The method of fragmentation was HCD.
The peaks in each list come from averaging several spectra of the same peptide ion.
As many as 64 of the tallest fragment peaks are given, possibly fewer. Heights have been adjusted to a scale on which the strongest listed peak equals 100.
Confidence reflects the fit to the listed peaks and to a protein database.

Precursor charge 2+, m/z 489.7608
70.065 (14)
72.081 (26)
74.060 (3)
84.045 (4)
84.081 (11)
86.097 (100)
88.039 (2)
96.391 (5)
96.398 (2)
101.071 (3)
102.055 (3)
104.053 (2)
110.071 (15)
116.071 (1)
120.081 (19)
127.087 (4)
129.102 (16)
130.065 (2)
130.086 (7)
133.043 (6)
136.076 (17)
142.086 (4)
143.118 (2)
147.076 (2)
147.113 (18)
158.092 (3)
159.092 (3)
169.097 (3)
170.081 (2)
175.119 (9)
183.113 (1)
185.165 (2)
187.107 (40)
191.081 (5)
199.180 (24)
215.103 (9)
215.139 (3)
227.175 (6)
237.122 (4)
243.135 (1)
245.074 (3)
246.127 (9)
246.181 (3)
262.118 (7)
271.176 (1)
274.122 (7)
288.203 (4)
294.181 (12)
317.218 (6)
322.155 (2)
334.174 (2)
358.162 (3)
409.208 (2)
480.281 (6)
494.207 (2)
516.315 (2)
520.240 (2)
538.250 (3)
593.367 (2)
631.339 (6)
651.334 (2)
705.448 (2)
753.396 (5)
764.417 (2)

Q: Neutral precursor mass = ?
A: The value is 977.507 Da, the product of (m/z − 1.00728) and 2.

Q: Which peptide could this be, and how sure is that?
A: DVLIEDFK
Confidence in the match: near certain, 99%

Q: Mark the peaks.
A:
y1 147.113
y2 294.181
y3 409.208
y4 538.250
y5 651.334
y6 764.417
b2 215.103
y1-18 129.102
y1-17 130.086
y4-18 520.240
a1 88.039
a2 187.107
LI-28 internal 199.180
IE-28 internal 215.139
LI internal 227.175
IE internal 243.135
ED internal 245.074
IED internal 358.162
V immonium 72.081
E-18 immonium 84.045
K-17 immonium 84.081
L/I immonium 86.097
E immonium 102.055
F immonium 120.081